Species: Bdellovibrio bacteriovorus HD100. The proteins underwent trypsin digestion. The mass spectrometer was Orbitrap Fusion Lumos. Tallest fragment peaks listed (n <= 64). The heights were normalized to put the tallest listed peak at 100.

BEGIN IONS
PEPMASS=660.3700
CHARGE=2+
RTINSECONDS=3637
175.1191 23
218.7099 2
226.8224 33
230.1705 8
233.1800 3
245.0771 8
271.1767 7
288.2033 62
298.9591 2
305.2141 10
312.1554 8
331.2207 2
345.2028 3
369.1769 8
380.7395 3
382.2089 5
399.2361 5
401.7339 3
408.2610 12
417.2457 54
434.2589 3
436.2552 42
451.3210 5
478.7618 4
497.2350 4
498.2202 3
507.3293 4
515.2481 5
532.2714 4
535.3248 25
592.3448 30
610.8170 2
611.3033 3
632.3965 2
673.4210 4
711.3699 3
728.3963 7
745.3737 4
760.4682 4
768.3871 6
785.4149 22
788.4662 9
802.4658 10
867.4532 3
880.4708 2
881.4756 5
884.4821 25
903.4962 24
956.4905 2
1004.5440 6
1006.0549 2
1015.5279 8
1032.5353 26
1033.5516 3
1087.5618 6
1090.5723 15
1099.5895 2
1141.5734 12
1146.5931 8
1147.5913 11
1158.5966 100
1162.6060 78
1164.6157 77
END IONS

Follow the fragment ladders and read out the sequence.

The neutral mass calculated from the precursor m/z 660.3700 and charge 2+ is 1318.725 Da.

y series, C-terminal end first, starting from the mass of water plus a proton (19.018):
y1 175.1191: +156.1013 = R
y2 288.2033: +113.0842 = L/I
y3 417.2457: +129.0424 = E
y4 532.2714: +115.0257 = D
y6 728.3963: +196.1249 = tentatively P + V, order unknown
y7 785.4149: +57.0186 = G
y8 884.4821: +99.0672 = V
From the last y ion up to MH+: 435.25 = M with the terminal +304.21

b ions read from the N-terminal end; the starting point is a proton (1.007):
b1 436.2552: +435.2479 = M with the terminal +304.21
b2 535.3248: +99.0696 = V
b3 592.3448: +57.0200 = G
b5 788.4662: +196.1214 = tentatively P + V, order unknown
b6 903.4962: +115.0300 = D
b7 1032.5353: +129.0391 = E
Going from the last b ion to the whole peptide (MH+ minus water): 269.19 = tentatively L/I + R, order unknown

Sequence with mass gaps: (tmtpro)-MVG{196.1214}DELR. I and L are not distinguished.

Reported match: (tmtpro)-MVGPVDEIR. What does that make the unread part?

PV weighs 196.121, for the gap of 196.1214.
Whole peptide: calculated 1318.724 Da, measured 1318.725.

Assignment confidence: 99%
Annotated peaks: {"175.1191": "y1", "288.2033": "y2", "417.2457": "y3", "532.2714": "y4", "728.3963": "y6", "785.4149": "y7", "884.4821": "y8", "436.2552": "b1", "535.3248": "b2", "592.3448": "b3", "788.4662": "b5", "903.4962": "b6", "1032.5353": "b7", "271.1767": "y2-NH3", "399.2361": "y3-H2O", "515.2481": "y4-NH3", "711.3699": "y6-NH3", "768.3871": "y7-NH3", "867.4532": "y8-NH3", "408.2610": "a1", "507.3293": "a2", "760.4682": "a5", "1004.5440": "a7", "245.0771": "DE internal", "312.1554": "PVD internal", "369.1769": "GPVD internal", "305.2141": "cleaved tag"}